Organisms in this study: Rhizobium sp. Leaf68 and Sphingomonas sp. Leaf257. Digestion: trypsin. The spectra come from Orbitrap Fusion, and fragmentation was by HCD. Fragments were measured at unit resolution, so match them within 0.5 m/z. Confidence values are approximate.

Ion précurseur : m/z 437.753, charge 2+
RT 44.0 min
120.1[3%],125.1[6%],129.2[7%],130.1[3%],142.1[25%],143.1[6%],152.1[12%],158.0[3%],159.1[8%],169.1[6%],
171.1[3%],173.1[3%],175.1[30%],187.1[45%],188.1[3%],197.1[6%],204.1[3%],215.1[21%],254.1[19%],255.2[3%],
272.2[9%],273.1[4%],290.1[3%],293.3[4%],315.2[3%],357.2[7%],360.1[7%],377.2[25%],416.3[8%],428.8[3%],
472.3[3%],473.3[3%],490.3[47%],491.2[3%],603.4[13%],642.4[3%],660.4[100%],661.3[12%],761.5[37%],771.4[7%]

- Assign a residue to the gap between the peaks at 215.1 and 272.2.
  With a residue mass of 57.0, glycine (G) matches the gap of 57.1.

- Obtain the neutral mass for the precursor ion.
  The value is 873.491 Da, the product of (m/z − 1.00728) and 2.

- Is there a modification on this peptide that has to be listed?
  No.

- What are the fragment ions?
  175.1 is y1 +R, 290.1 is y2 +D, 377.2 is y3 +S, 490.3 is y4 +L, 603.4 is y5 +L, 660.4 is y6 +G, 761.5 is y7 +T, 215.1 is b2 +LT, 272.2 is b3 +G, 158.0 is y1-NH3, 360.1 is y3-NH3, 472.3 is y4-H2O, 473.3 is y4-NH3, 642.4 is y6-H2O, 197.1 is b2-H2O, 254.1 is b3-H2O, 187.1 is a2, 428.8 is prec-H2O 2+, 491.2 is y4 13C, 661.3 is y6 13C

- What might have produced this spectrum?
  LTGLLSDR (almost certain, 99%)

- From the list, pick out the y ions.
  y1, y2, y3, y4, y5, y6 and y7.